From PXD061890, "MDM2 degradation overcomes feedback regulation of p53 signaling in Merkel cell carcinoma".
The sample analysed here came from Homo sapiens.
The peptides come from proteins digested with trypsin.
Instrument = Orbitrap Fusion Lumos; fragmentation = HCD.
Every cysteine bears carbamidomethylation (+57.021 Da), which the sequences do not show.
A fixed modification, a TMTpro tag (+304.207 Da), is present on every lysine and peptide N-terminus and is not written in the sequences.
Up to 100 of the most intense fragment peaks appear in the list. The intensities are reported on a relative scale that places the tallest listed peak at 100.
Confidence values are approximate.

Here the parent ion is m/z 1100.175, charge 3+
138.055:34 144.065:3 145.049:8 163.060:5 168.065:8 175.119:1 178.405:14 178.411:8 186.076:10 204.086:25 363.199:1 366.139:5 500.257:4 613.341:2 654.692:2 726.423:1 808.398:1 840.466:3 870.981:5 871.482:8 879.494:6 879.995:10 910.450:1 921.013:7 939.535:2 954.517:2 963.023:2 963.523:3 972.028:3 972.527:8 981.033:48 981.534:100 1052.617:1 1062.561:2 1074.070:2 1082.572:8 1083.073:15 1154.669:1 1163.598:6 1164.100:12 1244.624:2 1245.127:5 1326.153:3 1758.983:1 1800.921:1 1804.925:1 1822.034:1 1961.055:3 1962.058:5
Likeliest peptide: GN(HexNAc2Hex7)ETIVNLIHSTR
Assignment confidence: 90%
Next best: none
Modified residues: an N-glycan of composition HexNAc2Hex7 on N2
Calculated mass: 3297.5042 Da
Explained intensity: 79%
Bonds covered: 8 of 12
Species: Homo sapiens
Order not fixed by the main ion series: G1-T4, S11-T12
Interpreted peaks: {"138.055": "oxonium HexNAc fragment", "144.065": "oxonium HexNAc fragment", "168.065": "oxonium HexNAc-2H2O", "175.119": "y1", "186.076": "oxonium HexNAc-H2O", "204.086": "oxonium HexNAc", "363.199": "y3", "366.139": "oxonium HexHexNAc", "500.257": "y4", "613.341": "y5", "726.423": "y6", "840.466": "y7", "879.494": "Y0++", "879.995": "Y0++ iso1", "939.535": "y8", "981.033": "Y1++", "981.534": "Y1++ iso1", "1052.617": "y9", "1082.572": "Y2++", "1083.073": "Y2++ iso1", "1163.598": "Y3++", "1164.100": "Y3++ iso1", "1244.624": "Y4++", "1245.127": "Y4++ iso1", "1961.055": "Y1", "1962.058": "Y1 iso1"}